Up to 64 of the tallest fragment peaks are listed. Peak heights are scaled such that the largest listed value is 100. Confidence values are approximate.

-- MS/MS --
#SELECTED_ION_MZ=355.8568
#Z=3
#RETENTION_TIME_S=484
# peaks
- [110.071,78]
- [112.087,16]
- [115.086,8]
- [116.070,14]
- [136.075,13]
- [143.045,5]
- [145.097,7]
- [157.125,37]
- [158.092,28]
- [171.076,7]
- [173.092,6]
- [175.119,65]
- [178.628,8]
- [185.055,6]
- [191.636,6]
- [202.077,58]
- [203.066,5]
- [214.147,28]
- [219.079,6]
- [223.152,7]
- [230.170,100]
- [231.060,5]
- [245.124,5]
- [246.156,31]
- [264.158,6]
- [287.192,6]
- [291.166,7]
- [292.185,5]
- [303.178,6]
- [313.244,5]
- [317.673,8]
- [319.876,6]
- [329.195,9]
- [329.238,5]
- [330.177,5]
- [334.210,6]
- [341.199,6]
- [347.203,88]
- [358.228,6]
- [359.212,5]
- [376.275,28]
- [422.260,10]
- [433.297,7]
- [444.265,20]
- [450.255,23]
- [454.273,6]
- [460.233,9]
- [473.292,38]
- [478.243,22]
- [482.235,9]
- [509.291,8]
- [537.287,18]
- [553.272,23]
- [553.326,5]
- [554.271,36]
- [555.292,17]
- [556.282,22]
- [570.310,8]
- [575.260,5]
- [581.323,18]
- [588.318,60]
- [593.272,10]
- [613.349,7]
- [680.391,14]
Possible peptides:
#1 K(+229.16)DDMTAR (highly likely, 85%)
#2 anything else (less likely, 15%)
Mods: a TMT 6/10/11-plex tag on K1
Molecular formula: C40[13C]4H77N12[15N]O15S
Calculated mass: 1064.5487 Da
Precursor mass error: -0.2 ppm
Share of listed intensity explained: 43%
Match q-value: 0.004
Observed mass: 1064.549 Da
Fragment matches: 175.119 (y1); 246.156 (y2); 347.203 (y3); 478.243 (y4); 593.272 (y5); 473.292 (b2); 588.318 (b3); 158.092 (y1-NH3); 329.195 (y3-H2O); 330.177 (y3-NH3); 460.233 (y4-H2O); 575.260 (y5-H2O); 570.310 (b3-H2O); 112.087 (immonium R-NH3); 230.170 (intact tag)

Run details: Material from Chryseobacterium sp. P567 was analysed. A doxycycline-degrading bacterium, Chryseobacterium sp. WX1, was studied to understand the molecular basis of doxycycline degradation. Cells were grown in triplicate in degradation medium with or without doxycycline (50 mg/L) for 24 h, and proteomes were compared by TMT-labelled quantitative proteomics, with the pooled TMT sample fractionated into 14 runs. The sample: strain: WX1; material: cells; time: 24 h; medium: doxycycline degradation medium. The protease here was trypsin. MS2 spectra: HCD, acquired on Orbitrap Exploris 480.